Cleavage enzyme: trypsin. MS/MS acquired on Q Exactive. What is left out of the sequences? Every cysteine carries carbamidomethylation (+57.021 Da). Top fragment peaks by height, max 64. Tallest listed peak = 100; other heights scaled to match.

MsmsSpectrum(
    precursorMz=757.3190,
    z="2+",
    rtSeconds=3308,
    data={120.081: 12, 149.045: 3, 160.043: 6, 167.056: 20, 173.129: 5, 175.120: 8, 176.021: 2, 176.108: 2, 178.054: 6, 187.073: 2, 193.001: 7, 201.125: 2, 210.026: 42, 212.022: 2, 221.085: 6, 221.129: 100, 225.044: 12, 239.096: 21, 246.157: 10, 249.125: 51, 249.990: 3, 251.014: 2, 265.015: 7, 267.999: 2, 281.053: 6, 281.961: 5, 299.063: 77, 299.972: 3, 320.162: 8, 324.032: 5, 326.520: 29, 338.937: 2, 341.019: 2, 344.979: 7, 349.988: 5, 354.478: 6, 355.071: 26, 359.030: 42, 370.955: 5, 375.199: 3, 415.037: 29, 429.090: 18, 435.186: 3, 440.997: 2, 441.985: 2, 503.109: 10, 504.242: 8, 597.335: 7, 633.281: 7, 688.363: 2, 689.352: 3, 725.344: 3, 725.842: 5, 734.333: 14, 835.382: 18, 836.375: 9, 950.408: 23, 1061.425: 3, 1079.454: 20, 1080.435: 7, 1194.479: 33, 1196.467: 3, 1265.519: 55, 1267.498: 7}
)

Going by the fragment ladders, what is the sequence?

Precursor neutral mass is 1512.623 Da (m/z 757.3190, charge state 2+).

Reading the y ions from the C-terminus, with water plus a proton (19.018) as the start:
y1 175.120: +156.102 = R
y2 246.157: +71.037 = A
y3 375.199: +129.042 = E
y4 504.242: +129.043 = E
y5 633.281: +129.039 = E
y6 734.333: +101.052 = T
y7 835.382: +101.049 = T
y8 950.408: +115.026 = D
y9 1079.454: +129.046 = E
y10 1194.479: +115.025 = D
y11 1265.519: +71.040 = A
From the final y ion to the whole peptide (MH+): 248.11 = a gap that may be F + T (this step gives no order)

b series (read from the N-terminus; start 1.007, a proton):
b2 249.125: +248.118 = a gap that may be F + T (this step gives no order)
b3 320.162: +71.037 = A
b4 435.186: +115.024 = D

That gives <gap 248.118>ADEDTTEEEAR; these steps do not settle the rest.

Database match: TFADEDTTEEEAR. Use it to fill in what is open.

The gap of 248.118 is TF, calculated 248.116.
Its calculated mass is 1512.622 Da, and the precursor gives 1512.623.

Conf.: almost certain, 99%
Peak assignments: 120.08 -> immonium F; 175.12 -> y_1; 187.07 -> int. AD; 221.13 -> a_2; 246.16 -> y_2; 249.13 -> b_2; 320.16 -> b_3; 375.20 -> y_3; 435.19 -> b_4; 504.24 -> y_4; 633.28 -> y_5; 734.33 -> y_6; 835.38 -> y_7; 950.41 -> y_8; 1079.45 -> y_9; 1194.48 -> y_10; 1265.52 -> y_11